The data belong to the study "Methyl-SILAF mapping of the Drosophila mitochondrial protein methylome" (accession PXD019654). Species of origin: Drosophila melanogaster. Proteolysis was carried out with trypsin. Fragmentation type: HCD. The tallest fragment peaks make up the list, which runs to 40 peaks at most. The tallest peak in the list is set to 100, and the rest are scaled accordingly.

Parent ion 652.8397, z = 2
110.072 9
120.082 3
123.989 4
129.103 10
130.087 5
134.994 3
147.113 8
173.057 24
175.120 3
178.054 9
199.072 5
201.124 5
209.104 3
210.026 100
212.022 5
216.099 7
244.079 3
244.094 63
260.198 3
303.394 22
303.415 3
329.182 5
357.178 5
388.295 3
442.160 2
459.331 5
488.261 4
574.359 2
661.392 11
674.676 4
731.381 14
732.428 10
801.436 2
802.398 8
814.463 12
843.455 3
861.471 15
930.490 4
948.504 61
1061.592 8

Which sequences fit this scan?
* DGAISEASDAKLK | almost certain

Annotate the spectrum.
147.113 → y1 +K
260.198 → y2 +L
388.295 → y3 +K
459.331 → y4 +A
574.359 → y5 +D
661.392 → y6 +S
732.428 → y7 +A
861.471 → y8 +E
948.504 → y9 +S
1061.592 → y10 +I
173.057 → b2 +DG
244.094 → b3 +A
357.178 → b4 +I
129.103 → y1-H2O
130.087 → y1-NH3
843.455 → y8-H2O
930.490 → y9-H2O
216.099 → a3
329.182 → a4
201.124 → internal IS

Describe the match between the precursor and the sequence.
The error is +2.2 ppm, given a calculated m/z of 652.8383.

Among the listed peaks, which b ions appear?
b2, b3 and b4.